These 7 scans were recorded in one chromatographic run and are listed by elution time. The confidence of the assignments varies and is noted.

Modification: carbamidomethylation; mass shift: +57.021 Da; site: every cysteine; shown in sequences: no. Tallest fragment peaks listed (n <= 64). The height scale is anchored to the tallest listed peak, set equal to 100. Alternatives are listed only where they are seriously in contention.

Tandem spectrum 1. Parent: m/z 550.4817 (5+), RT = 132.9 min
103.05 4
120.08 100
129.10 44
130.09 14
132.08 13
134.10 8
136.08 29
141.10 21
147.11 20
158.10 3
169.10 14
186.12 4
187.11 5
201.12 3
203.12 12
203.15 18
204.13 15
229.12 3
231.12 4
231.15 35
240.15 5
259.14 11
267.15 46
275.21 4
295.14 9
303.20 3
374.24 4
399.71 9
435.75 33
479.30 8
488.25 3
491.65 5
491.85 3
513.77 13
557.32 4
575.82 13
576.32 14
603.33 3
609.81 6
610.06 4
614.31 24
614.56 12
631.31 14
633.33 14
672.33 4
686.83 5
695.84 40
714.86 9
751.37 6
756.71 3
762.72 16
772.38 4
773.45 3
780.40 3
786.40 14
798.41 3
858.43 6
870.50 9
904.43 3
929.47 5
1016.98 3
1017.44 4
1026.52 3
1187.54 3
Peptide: FFPASADRTVIDYN(deam)GERTLDGFKK, good
Mods: deamidation on N14
Elemental formula: C124H186N32O39
Assigned peaks: 147.11: y(1); 275.21: y(2); 479.30: y(4); 240.15: y(4)(2+); 575.82: y(10)(2+); 633.33: y(11)(2+); 714.86: y(12)(2+); 772.38: y(13)(2+); 762.72: y(20)(3+); 786.40: y(21)(3+); 491.65: y(22)(5+); 295.14: b(2); 603.33: b(11)(2+); 129.10: y(1)-H2O; 130.09: y(1)-NH3; 576.32: y(5)-H2O; 267.15: a(2); 141.10: internal PA-CO; 169.10: internal PA; 201.12: internal TV; 229.12: internal ID; 120.08: F immonium; 136.08: Y immonium; 491.85: y(22)(5+)+i

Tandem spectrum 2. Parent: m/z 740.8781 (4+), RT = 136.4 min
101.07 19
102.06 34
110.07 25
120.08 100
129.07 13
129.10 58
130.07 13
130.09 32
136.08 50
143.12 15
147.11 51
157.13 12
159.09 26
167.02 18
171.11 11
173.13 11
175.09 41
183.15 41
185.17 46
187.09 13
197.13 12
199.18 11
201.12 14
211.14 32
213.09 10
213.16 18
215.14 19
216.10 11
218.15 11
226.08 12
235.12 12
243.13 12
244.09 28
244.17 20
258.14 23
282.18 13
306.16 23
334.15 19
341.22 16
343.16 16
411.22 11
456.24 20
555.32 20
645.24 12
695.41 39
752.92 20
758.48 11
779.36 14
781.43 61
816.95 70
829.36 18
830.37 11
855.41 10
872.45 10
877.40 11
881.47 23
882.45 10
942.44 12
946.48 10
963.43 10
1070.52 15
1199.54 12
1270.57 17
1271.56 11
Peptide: LVQDVANN(deam)TNEEAGDGTTTATVLARSIAK, tentative; LVQDVAN(deam)NTNEEAGDGTTTATVLARSIAK, speculative; LVQDVANNTN(deam)EEAGDGTTTATVLARSIAK, speculative
Same sequence; the site is what is uncertain.
Assigned peaks, assuming the first: 147.11: y(1); 218.15: y(2); 758.48: y(7); 695.41: y(14)(2+); 752.92: y(15)(2+); 781.43: y(16)(2+); 816.95: y(17)(2+); 881.47: y(18)(2+); 213.16: b(2); 341.22: b(3); 456.24: b(4); 555.32: b(5); 855.41: b(8); 1070.52: b(10); 1199.54: b(11); 129.10: y(1)-H2O; 130.09: y(1)-NH3; 201.12: y(2)-NH3; 872.45: y(18)-H2O(2+); 185.17: a(2); 244.09: internal AGD; 343.16: internal VQD; 101.07: Q immonium; 102.06: E immonium

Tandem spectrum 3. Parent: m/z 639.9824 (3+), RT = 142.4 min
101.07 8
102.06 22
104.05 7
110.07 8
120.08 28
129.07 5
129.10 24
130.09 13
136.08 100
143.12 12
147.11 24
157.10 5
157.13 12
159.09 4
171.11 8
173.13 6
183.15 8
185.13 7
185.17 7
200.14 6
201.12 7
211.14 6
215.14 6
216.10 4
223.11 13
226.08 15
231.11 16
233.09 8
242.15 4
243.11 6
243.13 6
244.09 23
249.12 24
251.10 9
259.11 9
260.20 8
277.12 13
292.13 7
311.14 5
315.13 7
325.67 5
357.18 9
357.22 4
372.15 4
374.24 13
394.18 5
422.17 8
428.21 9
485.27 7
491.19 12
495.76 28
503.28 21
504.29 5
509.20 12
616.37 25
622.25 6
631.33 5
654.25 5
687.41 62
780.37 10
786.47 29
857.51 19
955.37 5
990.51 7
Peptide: EFYSYQNEAVAIENIK, firm
Mods: none
Elemental formula: C87H128N20O29
Assigned peaks: 147.11: y(1); 260.20: y(2); 374.24: y(3); 503.28: y(4); 616.37: y(5); 687.41: y(6); 786.47: y(7); 857.51: y(8); 277.12: b(2); 129.10: y(1)-H2O; 130.09: y(1)-NH3; 357.22: y(3)-NH3; 485.27: y(4)-H2O; 259.11: b(2)-H2O; 422.17: b(3)-H2O; 509.20: b(4)-H2O; 102.06: a(1); 249.12: a(2); 143.12: internal AV-CO; 157.13: internal AI-CO; 171.11: internal AV; 185.13: internal AI; 215.14: internal IE-CO; 216.10: internal NE-CO; 223.11: internal YS-CO; 226.08: internal NE-H2O; 233.09: internal YS-H2O; 242.15: internal AVA; 243.11: internal QN; 243.13: internal IE; 244.09: internal NE; 251.10: internal YS; 292.13: internal YQ; 311.14: internal FY; 315.13: internal NEA; 357.18: internal IEN; 372.15: internal QNE; 428.21: internal AIEN; 101.07: Q immonium; 120.08: F immonium; 136.08: Y immonium

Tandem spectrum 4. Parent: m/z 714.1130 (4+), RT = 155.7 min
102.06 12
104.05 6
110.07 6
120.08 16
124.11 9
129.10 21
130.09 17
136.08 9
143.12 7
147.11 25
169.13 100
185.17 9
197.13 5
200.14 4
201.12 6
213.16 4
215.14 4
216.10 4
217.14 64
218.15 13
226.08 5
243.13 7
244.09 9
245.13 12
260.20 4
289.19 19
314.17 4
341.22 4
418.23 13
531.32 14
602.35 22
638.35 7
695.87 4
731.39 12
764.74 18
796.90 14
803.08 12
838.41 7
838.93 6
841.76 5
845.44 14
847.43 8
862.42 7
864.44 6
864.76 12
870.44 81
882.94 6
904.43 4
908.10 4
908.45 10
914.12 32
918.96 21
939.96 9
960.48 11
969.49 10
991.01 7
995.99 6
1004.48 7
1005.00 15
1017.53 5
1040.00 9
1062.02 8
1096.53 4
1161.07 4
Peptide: LMSDN(deam)GVRVQRFFVADTANEALEAAK, fair; LMSDNGVRVQ(deam)RFFVADTANEALEAAK, speculative
Same sequence; the site is what is uncertain.
Assigned peaks, assuming the first: 147.11: y(1); 218.15: y(2); 289.19: y(3); 418.23: y(4); 531.32: y(5); 602.35: y(6); 731.39: y(7); 845.44: y(8); 1017.53: y(10); 764.74: y(21)(3+); 803.08: y(22)(3+); 870.44: y(24)(3+); 914.12: y(25)(3+); 245.13: b(2); 918.96: b(16)(2+); 969.49: b(17)(2+); 1005.00: b(18)(2+); 1062.02: b(19)(2+); 129.10: y(1)-H2O; 130.09: y(1)-NH3; 200.14: y(2)-H2O; 201.12: y(2)-NH3; 960.48: b(17)-H2O(2+); 995.99: b(18)-H2O(2+); 217.14: a(2); 215.14: internal LE-CO; 216.10: internal NE-CO; 226.08: internal NE-H2O; 243.13: internal LE; 244.09: internal NE; 314.17: internal EAL; 102.06: E immonium; 104.05: M immonium; 120.08: F immonium

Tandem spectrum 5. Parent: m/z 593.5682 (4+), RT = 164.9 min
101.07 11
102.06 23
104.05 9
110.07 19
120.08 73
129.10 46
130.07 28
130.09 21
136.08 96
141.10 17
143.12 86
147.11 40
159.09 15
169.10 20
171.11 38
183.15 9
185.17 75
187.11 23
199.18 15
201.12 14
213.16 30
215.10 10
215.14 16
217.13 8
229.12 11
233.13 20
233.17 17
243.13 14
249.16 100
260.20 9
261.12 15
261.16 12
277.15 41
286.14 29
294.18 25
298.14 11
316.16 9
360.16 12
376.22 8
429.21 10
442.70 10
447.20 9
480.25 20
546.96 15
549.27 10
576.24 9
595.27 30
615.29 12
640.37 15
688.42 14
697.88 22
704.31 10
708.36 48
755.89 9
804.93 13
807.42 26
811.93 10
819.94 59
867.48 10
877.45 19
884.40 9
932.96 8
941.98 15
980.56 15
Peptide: YIVIEDPFDLNHNLGAGLSRK, good
Mods: none
Elemental formula: C107H167N29O32
Assigned peaks: 147.11: y(1); 688.42: y(7); 640.37: y(12)(2+); 697.88: y(13)(2+); 819.94: y(15)(2+); 546.96: y(15)(3+); 877.45: y(16)(2+); 941.98: y(17)(2+); 277.15: b(2); 376.22: b(3); 129.10: y(1)-H2O; 130.09: y(1)-NH3; 249.16: a(2); 360.16: internal DPF; 102.06: E immonium; 110.07: H immonium; 120.08: F immonium; 136.08: Y immonium

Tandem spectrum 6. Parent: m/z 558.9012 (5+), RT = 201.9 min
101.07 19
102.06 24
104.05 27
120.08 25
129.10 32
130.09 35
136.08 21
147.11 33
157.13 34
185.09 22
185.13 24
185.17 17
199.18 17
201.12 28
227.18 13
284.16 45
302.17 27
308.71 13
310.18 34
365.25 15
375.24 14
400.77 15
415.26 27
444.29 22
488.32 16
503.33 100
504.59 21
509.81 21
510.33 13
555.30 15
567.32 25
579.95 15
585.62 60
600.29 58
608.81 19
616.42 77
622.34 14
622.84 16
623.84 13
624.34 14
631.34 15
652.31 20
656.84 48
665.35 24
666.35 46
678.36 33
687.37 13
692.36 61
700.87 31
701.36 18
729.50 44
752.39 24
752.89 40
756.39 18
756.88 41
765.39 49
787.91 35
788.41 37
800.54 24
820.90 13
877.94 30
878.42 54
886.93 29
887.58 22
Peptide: QAEFGRREIEIAEQDMSALISLRK, firm
Mods: none
Elemental formula: C119H200N36O39S
Assigned peaks: 147.11: y(1); 503.33: y(4); 616.42: y(5); 308.71: y(5)(2+); 729.50: y(6); 365.25: y(6)(2+); 800.54: y(7); 400.77: y(7)(2+); 887.58: y(8); 444.29: y(8)(2+); 509.81: y(9)(2+); 567.32: y(10)(2+); 608.81: b(10)(2+); 665.35: b(11)(2+); 700.87: b(12)(2+); 765.39: b(13)(2+); 886.93: b(15)(2+); 129.10: y(1)-H2O; 130.09: y(1)-NH3; 622.34: y(11)-H2O(2+); 622.84: y(11)-NH3(2+); 687.37: y(12)-NH3(2+); 600.29: b(10)-NH3(2+); 656.84: b(11)-NH3(2+); 692.36: b(12)-NH3(2+); 756.39: b(13)-H2O(2+); 756.88: b(13)-NH3(2+); 820.90: b(14)-NH3(2+); 877.94: b(15)-H2O(2+); 878.42: b(15)-NH3(2+); 101.07: a(1); 157.13: internal IA-CO; 185.13: internal IA; 199.18: internal LI-CO; 201.12: internal IS; 227.18: internal LI; 102.06: E immonium; 104.05: M immonium; 120.08: F immonium

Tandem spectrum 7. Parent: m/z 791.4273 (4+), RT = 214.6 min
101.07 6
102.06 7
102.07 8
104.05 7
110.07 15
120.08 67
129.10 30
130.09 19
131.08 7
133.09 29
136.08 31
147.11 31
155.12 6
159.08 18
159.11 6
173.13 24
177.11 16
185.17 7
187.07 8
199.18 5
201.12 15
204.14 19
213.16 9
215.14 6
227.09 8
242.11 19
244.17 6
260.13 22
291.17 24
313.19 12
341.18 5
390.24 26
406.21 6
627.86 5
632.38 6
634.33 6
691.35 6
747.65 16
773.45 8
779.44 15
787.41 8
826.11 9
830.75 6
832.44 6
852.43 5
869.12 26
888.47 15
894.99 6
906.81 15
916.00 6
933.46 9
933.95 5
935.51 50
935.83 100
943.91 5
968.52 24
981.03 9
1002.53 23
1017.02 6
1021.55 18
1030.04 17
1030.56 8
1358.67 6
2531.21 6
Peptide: TGTVSLEVRLLEASRAFEVSEN(deam)GNLVVSGK, good
Mods: deamidation on N22
Elemental formula: C136H228N38O48
Assigned peaks: 147.11: y(1); 204.14: y(2); 291.17: y(3); 390.24: y(4); 773.45: y(8); 888.47: y(9); 935.51: y(26)(3+); 968.52: y(27)(3+); 159.08: b(2); 260.13: b(3); 787.41: b(8); 916.00: b(17)(2+); 1030.04: b(19)(2+); 129.10: y(1)-H2O; 130.09: y(1)-NH3; 242.11: b(3)-H2O; 341.18: b(4)-H2O; 1021.55: b(19)-NH3(2+); 131.08: a(2); 173.13: internal TV-CO; 185.17: internal LV-CO; 201.12: internal TV; 213.16: internal LV; 102.06: E immonium; 120.08: F immonium; 935.83: y(26)(3+)+i

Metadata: Organism of origin: Homo sapiens. Experimental condition: method: Q Exactive, LC-MS/MS. Digestion enzyme: trypsin. The spectra were recorded with HCD fragmentation.